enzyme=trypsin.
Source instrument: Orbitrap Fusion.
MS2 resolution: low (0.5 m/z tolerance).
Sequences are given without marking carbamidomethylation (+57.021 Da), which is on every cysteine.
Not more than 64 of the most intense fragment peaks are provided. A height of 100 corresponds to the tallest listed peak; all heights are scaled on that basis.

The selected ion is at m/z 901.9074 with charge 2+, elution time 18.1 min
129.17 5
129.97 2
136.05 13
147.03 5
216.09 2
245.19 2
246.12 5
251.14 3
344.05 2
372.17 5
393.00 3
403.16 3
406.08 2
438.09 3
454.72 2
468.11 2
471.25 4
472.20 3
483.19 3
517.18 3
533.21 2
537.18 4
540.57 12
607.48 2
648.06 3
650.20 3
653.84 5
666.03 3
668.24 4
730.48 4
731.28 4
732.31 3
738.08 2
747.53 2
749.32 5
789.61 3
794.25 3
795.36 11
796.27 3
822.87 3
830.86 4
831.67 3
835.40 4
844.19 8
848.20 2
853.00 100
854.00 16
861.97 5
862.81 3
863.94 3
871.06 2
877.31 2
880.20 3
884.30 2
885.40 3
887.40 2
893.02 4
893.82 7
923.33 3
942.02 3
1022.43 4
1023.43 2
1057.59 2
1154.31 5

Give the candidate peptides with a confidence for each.
AAYSQEMVEKEMCVK [very strong]

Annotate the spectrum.
136.05 -> imm Y; 246.12 -> y2; 147.03 -> y1; 1022.43 -> y8; 537.18 -> y4; 923.33 -> y7; 794.25 -> y6; 880.20 -> b8; 393.00 -> b4; 650.20 -> b6; 1023.43 -> y8 13C; 406.08 -> y3

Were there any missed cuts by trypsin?
Uncut after K10; total 1.

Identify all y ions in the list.
y1, y2, y3, y4, y6, y7 and y8.

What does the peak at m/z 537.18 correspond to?
It is y4 at m/z 537.18: the last 4 residues (MCVK), charge 1+.